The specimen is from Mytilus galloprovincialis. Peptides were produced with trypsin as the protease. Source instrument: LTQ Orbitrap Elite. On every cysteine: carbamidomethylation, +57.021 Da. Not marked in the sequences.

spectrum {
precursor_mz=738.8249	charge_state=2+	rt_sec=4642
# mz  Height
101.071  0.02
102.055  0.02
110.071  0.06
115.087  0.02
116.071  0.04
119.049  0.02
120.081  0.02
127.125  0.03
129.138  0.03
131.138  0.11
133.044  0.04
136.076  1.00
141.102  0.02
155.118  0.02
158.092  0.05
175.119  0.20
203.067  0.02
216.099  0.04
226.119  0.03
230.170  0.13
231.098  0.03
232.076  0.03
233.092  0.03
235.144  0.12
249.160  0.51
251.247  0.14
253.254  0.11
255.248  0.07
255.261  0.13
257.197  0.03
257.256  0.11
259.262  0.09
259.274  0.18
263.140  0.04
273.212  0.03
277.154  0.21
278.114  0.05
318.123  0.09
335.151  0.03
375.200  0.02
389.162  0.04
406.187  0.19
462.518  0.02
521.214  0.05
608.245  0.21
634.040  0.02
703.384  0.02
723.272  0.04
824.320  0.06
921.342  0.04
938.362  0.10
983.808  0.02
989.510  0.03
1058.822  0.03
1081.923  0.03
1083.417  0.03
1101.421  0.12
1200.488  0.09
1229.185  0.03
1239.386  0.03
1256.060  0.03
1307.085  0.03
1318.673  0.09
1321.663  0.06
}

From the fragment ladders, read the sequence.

The precursor at m/z 738.8249, charge 2+, has a neutral mass of 1475.635 Da.

y ions in order from the C-terminus, measured from water plus a proton (19.018):
y1 175.119: +156.101 = R
y2 335.151: +160.032 = C(+57.02)
y3 406.187: +71.036 = A
y4 521.214: +115.027 = D
y5 608.245: +87.031 = S
y6 723.272: +115.027 = D
y7 824.320: +101.048 = T
y8 938.362: +114.042 = N
y9 1101.421: +163.059 = Y
y10 1200.488: +99.067 = V
Remainder from the last y ion to MH+: 276.15 = a gap, perhaps L/I + Y

Partial sequence: {276.15}VYNTDSDACR.

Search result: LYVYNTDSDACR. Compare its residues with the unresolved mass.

- LY: calculated 276.147, observed 276.15
Whole peptide: calculated 1475.635 Da, measured 1475.635.

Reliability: near certain, 99%
Identified fragments:
* 133.044 = imm(C(cam))
* 136.076 = imm(Y)
* 158.092 = y1-17
* 175.119 = y1
* 203.067 = int(DS)
* 216.099 = int(NT)
* 232.076 = int(AC)
* 235.144 = int(YV-28)
* 249.160 = a2
* 263.140 = int(YV)
* 277.154 = b2
* 278.114 = int(YN)
* 318.123 = y2-17
* 335.151 = y2
* 389.162 = y3-17
* 406.187 = y3
* 521.214 = y4
* 608.245 = y5
* 723.272 = y6
* 824.320 = y7
* 921.342 = y8-17
* 938.362 = y8
* 1083.417 = y9-18
* 1101.421 = y9
* 1200.488 = y10